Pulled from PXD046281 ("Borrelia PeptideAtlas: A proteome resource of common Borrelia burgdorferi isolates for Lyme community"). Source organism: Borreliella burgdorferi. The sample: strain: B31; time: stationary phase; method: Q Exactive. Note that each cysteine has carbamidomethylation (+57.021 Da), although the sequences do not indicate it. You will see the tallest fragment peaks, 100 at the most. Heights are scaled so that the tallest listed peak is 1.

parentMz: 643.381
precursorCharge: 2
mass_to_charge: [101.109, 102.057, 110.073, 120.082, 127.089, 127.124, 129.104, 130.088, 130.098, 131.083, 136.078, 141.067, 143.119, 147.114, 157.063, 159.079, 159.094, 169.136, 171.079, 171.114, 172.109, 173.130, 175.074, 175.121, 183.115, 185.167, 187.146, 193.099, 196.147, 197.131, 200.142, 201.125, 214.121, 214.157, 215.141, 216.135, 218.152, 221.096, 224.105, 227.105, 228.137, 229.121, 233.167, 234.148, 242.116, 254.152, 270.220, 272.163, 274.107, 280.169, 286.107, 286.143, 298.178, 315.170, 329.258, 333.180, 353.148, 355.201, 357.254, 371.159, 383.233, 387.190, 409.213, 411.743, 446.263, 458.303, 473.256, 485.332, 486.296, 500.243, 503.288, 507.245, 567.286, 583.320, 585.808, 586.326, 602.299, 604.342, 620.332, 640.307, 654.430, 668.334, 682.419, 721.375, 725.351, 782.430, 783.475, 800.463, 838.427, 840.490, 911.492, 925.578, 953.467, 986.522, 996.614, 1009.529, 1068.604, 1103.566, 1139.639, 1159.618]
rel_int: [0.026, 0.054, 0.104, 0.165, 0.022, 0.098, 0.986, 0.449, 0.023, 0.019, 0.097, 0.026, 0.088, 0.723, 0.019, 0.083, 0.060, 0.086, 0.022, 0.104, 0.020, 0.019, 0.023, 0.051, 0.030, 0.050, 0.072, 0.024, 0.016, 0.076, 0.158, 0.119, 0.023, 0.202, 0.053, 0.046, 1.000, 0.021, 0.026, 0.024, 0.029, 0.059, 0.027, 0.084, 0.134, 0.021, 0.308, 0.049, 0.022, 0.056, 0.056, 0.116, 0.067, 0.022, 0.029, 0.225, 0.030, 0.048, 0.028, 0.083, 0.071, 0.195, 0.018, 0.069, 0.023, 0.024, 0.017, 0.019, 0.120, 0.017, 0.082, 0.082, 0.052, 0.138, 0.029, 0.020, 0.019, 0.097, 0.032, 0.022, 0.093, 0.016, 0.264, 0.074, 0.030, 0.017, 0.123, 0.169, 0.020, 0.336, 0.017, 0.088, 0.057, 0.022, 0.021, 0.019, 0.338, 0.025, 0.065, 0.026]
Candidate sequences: none found
Measured neutral mass: 1284.747 Da